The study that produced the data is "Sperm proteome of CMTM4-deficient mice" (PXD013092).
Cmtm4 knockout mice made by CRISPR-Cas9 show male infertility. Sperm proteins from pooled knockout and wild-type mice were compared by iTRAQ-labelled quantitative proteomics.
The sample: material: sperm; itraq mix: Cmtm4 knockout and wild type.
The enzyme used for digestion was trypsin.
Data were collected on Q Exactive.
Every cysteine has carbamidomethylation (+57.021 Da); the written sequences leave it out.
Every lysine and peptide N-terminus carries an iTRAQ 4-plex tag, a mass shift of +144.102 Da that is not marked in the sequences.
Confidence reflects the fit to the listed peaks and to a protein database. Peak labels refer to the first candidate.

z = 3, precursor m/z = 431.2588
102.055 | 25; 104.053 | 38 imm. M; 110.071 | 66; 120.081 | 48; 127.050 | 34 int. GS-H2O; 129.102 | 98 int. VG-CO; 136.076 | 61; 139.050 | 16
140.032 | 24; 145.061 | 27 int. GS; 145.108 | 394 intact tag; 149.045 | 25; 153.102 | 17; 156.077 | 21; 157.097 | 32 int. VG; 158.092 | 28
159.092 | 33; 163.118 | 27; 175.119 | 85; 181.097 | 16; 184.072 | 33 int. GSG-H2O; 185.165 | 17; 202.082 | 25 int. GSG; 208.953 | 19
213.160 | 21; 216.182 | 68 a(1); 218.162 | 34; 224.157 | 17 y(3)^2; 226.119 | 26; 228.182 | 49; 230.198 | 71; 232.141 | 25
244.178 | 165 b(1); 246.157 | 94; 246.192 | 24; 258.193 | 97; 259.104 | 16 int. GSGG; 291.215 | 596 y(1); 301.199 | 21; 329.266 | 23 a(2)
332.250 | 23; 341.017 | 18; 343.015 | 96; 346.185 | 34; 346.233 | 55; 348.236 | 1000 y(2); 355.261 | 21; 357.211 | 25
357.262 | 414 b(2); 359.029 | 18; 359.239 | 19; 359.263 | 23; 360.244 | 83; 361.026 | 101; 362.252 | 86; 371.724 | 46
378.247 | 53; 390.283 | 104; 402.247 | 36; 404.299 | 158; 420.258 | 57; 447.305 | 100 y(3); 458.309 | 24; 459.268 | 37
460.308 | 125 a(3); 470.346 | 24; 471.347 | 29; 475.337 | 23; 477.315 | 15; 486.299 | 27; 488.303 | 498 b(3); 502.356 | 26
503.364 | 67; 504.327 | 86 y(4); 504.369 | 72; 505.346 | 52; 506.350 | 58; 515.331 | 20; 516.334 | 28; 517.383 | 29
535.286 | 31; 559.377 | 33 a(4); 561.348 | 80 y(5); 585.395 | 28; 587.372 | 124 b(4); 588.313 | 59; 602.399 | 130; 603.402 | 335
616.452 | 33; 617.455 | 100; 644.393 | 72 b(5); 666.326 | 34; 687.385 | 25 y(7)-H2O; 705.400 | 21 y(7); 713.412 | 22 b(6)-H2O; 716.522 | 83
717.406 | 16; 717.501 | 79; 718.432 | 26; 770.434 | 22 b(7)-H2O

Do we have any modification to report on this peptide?
No modification to report.

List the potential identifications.
VIMVGSGGVGK (prob. 99%)

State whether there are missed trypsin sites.
Missed sites: 0.

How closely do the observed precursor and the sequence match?
The calculated m/z comes out at 431.2597, for an error of -2.1 ppm.